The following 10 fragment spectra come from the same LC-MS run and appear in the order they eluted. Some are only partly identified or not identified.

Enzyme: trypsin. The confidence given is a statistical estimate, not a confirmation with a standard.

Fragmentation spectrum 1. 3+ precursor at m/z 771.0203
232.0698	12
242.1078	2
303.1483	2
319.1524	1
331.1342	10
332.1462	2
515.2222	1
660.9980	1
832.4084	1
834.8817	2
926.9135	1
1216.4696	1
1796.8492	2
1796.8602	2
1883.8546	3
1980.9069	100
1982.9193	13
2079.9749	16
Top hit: [+43.0058]-GMVPSGASTGEYEAVELRDGDK 40% or another sequence or form 60%
Peak identities:
mz,ion
303.15,a3
515.22,b5
832.41,y7
834.88,y15²⁺
1796.85,y17
1883.85,y18
1980.91,y19
2079.97,y20

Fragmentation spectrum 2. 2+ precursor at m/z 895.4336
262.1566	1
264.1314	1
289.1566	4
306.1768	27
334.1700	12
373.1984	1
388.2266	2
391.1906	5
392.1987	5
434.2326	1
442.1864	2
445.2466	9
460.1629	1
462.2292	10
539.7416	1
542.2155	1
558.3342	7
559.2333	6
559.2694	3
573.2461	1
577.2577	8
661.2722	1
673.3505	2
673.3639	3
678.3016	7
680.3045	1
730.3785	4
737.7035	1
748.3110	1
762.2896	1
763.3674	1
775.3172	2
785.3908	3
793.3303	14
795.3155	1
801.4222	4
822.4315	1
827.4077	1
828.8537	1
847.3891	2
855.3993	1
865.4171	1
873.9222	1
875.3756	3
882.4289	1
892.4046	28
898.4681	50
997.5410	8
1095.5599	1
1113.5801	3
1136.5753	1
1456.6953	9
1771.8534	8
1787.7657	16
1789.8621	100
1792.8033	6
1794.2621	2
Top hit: [+57.0215]-YIGADTDVPAGDIGVGGR 90%
Bond coverage: 15 of 17; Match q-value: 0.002; Stretches of unproven order: G16-R18
Peak identities:
mz,ion
289.16,y3
306.18,a2
334.17,b2
388.23,y4
391.19,b3
392.20,y9-H2O²⁺
445.25,y5
462.23,b4
558.33,y6
577.26,b5
673.36,y7
678.30,b6
730.38,y8
775.32,b7-H2O
785.39,y17²⁺
793.33,b7
801.42,y9
892.40,b8
898.47,y10
997.54,y11
1095.56,y12-NH3
1456.70,y16
1789.86,p

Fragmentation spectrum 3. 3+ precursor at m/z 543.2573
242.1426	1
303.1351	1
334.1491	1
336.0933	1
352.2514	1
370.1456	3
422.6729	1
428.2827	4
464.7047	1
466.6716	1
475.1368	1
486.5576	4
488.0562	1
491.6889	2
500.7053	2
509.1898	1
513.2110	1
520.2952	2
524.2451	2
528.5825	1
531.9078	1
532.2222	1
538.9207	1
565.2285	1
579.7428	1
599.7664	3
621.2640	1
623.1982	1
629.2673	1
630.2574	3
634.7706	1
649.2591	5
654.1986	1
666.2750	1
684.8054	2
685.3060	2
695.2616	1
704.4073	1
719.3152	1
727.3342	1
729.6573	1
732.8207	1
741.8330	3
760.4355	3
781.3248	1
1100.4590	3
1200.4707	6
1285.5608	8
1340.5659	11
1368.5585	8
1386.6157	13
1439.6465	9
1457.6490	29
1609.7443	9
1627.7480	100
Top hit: GLATSVGDEGGFAPALK plus a calcium ion in place of two protons (+37.947 Da), site not determined 40% or another sequence or form 60%
Peak identities:
mz,ion
428.28,y4
513.21,y10-NH3²⁺
524.25,y16³⁺
599.77,y12²⁺
634.77,y13-NH3²⁺
684.81,y14-H2O²⁺
685.31,y14-NH3²⁺
760.44,y8
1200.47,b13
1285.56,y13
1340.57,a15
1368.56,b15
1386.62,y14
1439.65,y15-H2O
1457.65,y15
1627.75,p

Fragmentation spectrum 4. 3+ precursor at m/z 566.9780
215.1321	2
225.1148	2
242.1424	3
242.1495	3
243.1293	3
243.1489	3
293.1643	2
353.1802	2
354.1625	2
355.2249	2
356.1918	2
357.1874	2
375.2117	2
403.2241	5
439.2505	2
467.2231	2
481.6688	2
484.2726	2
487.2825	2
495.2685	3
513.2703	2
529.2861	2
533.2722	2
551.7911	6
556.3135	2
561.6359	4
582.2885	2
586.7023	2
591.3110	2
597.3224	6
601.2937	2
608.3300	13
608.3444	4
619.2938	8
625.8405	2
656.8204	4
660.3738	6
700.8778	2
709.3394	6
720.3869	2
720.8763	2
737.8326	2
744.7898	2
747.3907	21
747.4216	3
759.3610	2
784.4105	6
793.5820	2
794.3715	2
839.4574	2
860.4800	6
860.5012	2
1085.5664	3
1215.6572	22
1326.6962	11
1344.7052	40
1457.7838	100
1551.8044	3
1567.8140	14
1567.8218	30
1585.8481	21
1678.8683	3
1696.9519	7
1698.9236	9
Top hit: IQLELNQVK[+14.0157]SEIDR 40% or another sequence or form 60%
Peak identities:
mz,ion
242.15,b2
355.22,b3
356.19,internal LNQ
403.22,y3
484.27,b4
529.29,y13³⁺
551.79,y9²⁺
601.29,y5-H2O
608.34,y10²⁺
619.29,y5
720.39,y12-H2O²⁺
720.88,y12-NH3²⁺
784.41,y13-H2O²⁺
839.46,b7
860.48,y7
1085.57,y9-NH3
1215.66,y10
1326.70,y11-H2O
1344.71,y11
1457.78,y12
1567.82,y13-H2O
1585.85,y13
1698.92,p

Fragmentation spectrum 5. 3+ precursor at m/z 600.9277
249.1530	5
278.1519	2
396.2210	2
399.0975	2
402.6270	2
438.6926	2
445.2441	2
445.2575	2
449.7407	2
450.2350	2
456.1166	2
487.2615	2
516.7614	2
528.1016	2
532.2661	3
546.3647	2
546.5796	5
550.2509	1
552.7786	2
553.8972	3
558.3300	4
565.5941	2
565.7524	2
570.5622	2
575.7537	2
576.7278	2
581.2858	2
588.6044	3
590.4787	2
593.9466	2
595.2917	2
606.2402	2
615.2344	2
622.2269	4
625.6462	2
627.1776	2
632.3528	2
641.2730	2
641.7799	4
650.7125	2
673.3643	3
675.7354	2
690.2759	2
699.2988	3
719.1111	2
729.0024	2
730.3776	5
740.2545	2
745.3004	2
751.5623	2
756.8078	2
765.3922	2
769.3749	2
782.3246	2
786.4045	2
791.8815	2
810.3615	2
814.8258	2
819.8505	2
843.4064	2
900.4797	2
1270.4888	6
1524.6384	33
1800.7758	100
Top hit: YIGADMDVPAGDIGVGGR + a calcium ion in place of two protons (+37.947 Da) (site open) 40% or another sequence or form 60%
Peak identities:
mz,ion
445.26,y5
449.74,y10²⁺
546.58,y17³⁺
558.33,y6
575.75,y12²⁺
641.27,y13²⁺
673.36,y7
690.28,y14-NH3²⁺
730.38,y8
810.36,y17-H2O²⁺
1524.64,y16
1800.78,p

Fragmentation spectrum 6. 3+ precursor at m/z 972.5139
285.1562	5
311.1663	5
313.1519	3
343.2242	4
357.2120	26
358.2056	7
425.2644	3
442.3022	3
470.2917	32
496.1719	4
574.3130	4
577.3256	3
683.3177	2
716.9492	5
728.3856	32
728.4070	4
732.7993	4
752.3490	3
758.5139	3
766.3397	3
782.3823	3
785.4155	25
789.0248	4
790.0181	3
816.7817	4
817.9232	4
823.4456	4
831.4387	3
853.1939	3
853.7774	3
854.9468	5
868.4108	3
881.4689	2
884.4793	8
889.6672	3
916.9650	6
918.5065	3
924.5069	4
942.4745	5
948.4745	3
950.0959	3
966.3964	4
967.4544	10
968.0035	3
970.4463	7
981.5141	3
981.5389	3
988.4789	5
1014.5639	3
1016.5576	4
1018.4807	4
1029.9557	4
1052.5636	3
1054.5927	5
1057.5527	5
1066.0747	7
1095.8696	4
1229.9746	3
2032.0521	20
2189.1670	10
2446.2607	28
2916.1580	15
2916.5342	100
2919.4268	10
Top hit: SGIVLPGQAQEKPQQ[+0.9840]AEVVAVGPGGVVDGK 35% or SGIVLPGQAQEKPQ[+0.9840]QAEVVAVGPGGVVDGK 30% or SGIVLPGQAQ[+0.9840]EKPQQAEVVAVGPGGVVDGK 10% or SGIVLPGQ[+0.9840]AQEKPQQAEVVAVGPGGVVDGK 10% or another sequence or form 15%
The site of the modification is ambiguous.
Peak identities for the first candidate:
mz,ion
357.21,b4
442.30,a5
470.29,b5
574.31,y6
577.33,y13²⁺
728.39,y8
785.42,y9
884.48,y10
918.51,y19²⁺
1016.56,b20²⁺
1054.59,y12
1057.55,b21-NH3²⁺
1066.07,b21²⁺
2032.05,b20
2446.26,y25

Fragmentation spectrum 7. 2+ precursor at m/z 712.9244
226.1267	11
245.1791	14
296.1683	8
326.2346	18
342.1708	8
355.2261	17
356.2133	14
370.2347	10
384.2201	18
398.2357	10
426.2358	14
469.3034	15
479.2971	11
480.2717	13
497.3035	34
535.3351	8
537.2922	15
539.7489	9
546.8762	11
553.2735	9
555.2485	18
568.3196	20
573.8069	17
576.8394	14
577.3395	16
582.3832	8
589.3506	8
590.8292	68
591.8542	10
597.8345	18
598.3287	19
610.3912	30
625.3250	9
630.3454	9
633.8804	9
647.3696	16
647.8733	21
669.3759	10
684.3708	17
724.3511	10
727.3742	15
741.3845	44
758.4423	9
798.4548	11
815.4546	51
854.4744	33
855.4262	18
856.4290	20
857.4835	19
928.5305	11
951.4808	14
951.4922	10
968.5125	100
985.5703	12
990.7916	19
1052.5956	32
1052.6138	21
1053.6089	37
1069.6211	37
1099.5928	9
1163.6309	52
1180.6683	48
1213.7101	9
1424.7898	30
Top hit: VILNGLGKDAAQII 99%
Bond coverage: 9 of 13; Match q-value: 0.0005; Cleavage: one end was not made by the enzyme; Stretches of unproven order: V1-L3, D9-A11
Peak identities:
mz,ion
356.21,y3-NH3
384.22,internal AAQI
398.24,internal ILNG
479.30,b5-H2O
480.27,b5-NH3
497.30,b5
590.83,b12²⁺
597.83,y12-H2O²⁺
598.33,y12-NH3²⁺
610.39,b6
630.35,y6
647.37,b13²⁺
647.87,b13²⁺ iso1
758.44,y7
815.45,y8
928.53,y9
985.57,y10
1052.61,b11
1099.59,y11
1163.63,b12-NH3
1180.67,b12

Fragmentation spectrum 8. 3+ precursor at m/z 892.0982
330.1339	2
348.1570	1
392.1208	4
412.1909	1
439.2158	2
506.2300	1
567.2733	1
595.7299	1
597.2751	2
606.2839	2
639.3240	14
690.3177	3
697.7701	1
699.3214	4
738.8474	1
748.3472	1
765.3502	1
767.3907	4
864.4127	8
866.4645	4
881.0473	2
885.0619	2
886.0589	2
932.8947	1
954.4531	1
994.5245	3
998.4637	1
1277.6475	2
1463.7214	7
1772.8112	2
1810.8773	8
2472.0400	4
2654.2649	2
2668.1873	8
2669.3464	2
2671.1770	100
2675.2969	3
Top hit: [+57.0215]-VVHGEDAVPYSWPWQVSLQYEK 25% or VVH[+57.0215]GEDAVPYSWPWQVSLQYEK 5% or another sequence or form 70%
The site of the modification is ambiguous.
Peak identities for the first candidate:
mz,ion
439.22,y3
567.27,y4
597.28,b11-H2O²⁺
606.28,b11²⁺
639.32,y10²⁺
690.32,b12-H2O²⁺
699.32,b12²⁺
738.85,b13-H2O²⁺
765.35,b7
767.39,y6
864.41,b8
866.46,y7
954.45,b16²⁺
994.52,y8
1277.65,y10
1463.72,y11
1810.88,y14

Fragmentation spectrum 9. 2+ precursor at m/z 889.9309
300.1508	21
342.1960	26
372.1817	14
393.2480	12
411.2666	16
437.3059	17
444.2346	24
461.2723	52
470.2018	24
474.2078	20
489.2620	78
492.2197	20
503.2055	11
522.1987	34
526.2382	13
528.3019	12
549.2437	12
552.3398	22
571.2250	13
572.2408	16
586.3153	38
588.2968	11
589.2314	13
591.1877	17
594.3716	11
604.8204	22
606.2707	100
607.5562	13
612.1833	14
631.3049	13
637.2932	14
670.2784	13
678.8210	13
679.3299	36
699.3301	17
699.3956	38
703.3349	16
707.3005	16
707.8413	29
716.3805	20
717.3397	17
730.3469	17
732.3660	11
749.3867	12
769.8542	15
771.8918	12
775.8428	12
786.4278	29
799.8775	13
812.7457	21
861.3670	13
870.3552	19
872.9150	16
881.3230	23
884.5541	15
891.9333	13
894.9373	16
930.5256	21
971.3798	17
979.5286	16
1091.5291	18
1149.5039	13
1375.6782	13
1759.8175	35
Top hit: IIDFPLSNC[+57.0215]INSGIDT 85% or another sequence or form 15%
Bond coverage: 7 of 15; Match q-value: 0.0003; Cleavage: one end was not made by the enzyme; Stretches of unproven order: I1-D3, N8-I10, S12-T16
Peak identities:
mz,ion
342.20,b3
372.18,internal INSG
474.21,y5-H2O
489.26,b4
492.22,y5
572.24,internal PLSNC[+57.0215]
586.32,b5
589.23,y6-NH3
606.27,y6
699.40,b6
786.43,b7
861.37,y8-H2O

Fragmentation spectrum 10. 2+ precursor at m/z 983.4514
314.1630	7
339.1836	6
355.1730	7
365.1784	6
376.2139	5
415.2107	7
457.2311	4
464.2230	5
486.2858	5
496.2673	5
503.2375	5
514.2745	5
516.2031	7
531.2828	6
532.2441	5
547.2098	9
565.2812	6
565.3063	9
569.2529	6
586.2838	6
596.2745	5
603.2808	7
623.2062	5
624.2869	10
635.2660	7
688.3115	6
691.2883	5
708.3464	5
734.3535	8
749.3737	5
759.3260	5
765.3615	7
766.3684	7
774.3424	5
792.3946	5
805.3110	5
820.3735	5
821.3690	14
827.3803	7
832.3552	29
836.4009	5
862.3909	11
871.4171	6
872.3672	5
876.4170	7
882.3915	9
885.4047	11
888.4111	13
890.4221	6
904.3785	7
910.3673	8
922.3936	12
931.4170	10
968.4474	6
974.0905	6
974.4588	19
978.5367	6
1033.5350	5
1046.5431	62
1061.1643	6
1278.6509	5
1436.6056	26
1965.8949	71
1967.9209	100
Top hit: ELASLC[+57.0215]DVFVNDAFGTAH 85% or another sequence or form 15%
Bond coverage: 8 of 17; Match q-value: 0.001; Cleavage: one end was not made by the enzyme; Stretches of unproven order: E1-L2, S4-L5, C6-V8, N11-D12, F14-H18
Peak identities:
mz,ion
314.16,b3
486.29,a5
496.27,b5-H2O
514.27,b5
532.24,y5
603.28,y6
774.34,y14-H2O²⁺
832.36,y8
862.39,y16²⁺
888.41,b8
931.42,y9
974.46,p-H2O²⁺
1965.89,p